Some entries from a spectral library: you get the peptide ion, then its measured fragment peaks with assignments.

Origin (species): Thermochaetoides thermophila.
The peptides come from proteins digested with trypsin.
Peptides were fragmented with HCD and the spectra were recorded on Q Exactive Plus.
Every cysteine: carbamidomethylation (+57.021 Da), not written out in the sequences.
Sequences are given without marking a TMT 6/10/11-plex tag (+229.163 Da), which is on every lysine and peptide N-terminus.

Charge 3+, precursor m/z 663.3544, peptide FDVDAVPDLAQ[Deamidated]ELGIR
1. 120.08 -> 0.17 = F immonium
2. 173.47 -> 0.06
3. 183.15 -> 0.08
4. 211.14 -> 0.16
5. 213.09 -> 0.18
6. 230.17 -> 0.06 = intact tag
7. 233.16 -> 0.06
8. 326.17 -> 0.08 = int(PDL)
9. 358.21 -> 0.14
10. 376.27 -> 0.14
11. 391.77 -> 0.10
12. 440.30 -> 0.10 = y4-18
13. 458.31 -> 0.07 = y4
14. 477.32 -> 0.08
15. 492.26 -> 0.07 = b2
16. 534.34 -> 0.17
17. 556.80 -> 0.07 = y10^2
18. 570.38 -> 0.16
19. 573.35 -> 0.05
20. 587.35 -> 0.07 = y5
21. 591.37 -> 0.58
22. 683.46 -> 0.37
23. 687.39 -> 0.05
24. 702.40 -> 0.10
25. 706.36 -> 0.46 = b4
26. 716.39 -> 0.14 = y6
27. 720.41 -> 0.41
28. 749.40 -> 0.05 = a5
29. 777.40 -> 0.64 = b5
30. 782.53 -> 1.00
31. 787.43 -> 0.22 = y7
32. 833.49 -> 0.14
33. 848.47 -> 0.06 = a6
34. 876.46 -> 0.29 = b6
35. 900.51 -> 0.18 = y8
36. 980.56 -> 0.07
37. 992.67 -> 0.29
38. 1015.54 -> 0.14 = y9
39. 1112.59 -> 0.43 = y10
40. 1139.74 -> 0.14
Confidence in the match: 99%